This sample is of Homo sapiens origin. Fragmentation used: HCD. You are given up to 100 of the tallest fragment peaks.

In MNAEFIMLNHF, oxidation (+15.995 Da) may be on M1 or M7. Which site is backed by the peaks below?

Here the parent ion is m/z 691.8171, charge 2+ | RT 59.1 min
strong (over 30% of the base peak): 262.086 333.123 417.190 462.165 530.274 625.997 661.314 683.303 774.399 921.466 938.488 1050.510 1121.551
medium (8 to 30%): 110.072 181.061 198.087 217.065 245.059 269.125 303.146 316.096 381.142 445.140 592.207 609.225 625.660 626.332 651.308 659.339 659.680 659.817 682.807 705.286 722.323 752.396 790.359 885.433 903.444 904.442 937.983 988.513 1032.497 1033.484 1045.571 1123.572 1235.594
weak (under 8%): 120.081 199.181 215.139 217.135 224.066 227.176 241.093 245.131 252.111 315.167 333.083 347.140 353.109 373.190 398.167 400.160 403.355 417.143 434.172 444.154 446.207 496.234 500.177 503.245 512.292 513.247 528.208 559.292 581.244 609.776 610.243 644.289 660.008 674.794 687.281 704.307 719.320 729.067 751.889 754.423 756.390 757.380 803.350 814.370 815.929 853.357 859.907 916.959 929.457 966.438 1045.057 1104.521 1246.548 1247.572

The site turns out to be M1: M(ox)NAEFIMLNHF. The ion evidence from b3 at 333.123, y5 at 661.314 and y7 at 921.466 matches a modified M1 and not a modification on M7.

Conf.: 0.99
Peak labels: 303.146 y2 +HF; 417.190 y3 +N; 530.274 y4 +L; 661.314 y5 +M; 774.399 y6 +I; 921.466 y7 +F; 1050.510 y8 +E; 1121.551 y9 +A; 1235.594 y10 +N; 262.086 b2 +M(ox)N; 333.123 b3 +A; 462.165 b4 +E; 722.323 b6 +FI; 853.357 b7 +M; 966.438 b8 +L; 400.160 y3-NH3; 513.247 y4-NH3; 644.289 y5-NH3; 757.380 y6-NH3; 904.442 y7-NH3; 1032.497 y8-H2O; 1033.484 y8-NH3; 1104.521 y9-NH3; 198.087 b2-CH4SO; 245.059 b2-NH3; 269.125 b3-CH4SO; 316.096 b3-NH3; 398.167 b4-CH4SO; 444.154 b4-H2O; 445.140 b4-NH3; 592.207 b5-NH3; 704.307 b6-H2O; 705.286 b6-NH3; 434.172 a4; 659.817 p-CH4SO^2+; 682.807 p-H2O^2+; 683.303 p-NH3^2+; 217.135 int IM-CO; 245.131 int IM; 252.111 int NH; 496.234 int MLNH; 110.072 immonium H; 120.081 immonium F